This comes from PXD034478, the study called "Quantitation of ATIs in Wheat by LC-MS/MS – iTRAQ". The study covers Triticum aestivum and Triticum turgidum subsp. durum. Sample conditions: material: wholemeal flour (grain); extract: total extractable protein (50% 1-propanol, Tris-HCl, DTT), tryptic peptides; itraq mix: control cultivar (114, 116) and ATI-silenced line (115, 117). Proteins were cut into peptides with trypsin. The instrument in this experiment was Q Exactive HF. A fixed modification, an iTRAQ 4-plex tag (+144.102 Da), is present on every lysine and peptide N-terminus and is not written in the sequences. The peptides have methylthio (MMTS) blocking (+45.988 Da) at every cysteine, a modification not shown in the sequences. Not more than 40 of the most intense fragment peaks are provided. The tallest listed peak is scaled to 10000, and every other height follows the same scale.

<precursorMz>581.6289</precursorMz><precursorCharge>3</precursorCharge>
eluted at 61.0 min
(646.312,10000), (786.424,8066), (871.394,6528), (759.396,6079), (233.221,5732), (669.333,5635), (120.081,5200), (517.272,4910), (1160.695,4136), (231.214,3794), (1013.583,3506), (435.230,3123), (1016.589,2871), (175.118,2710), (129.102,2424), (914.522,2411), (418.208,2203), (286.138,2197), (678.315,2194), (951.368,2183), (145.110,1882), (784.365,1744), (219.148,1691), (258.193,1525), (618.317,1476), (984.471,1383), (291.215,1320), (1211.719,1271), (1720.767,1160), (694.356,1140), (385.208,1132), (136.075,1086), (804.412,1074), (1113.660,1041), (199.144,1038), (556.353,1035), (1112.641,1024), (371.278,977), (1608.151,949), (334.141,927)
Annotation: b5 (646.312), y7 (871.394), b6 (759.396), y5 (669.333), F immonium (120.081), b4 (517.272), y3 (435.230), y1 (175.118), y3-NH3 (418.208), tag ion (145.110), y6 (784.365), b1 (258.193), a5 (618.317), y8 (984.471), Y immonium (136.075)
First choice: LSGDELLSDSFPYR 99%
Monoisotopic mass: 1741.8645 Da
Mass error: +0.2 ppm
Bond coverage: 9 of 13
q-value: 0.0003
Measured neutral mass: 1741.865 Da
Order not shown by the fragments: S2-D4, S10-F11, P12-Y13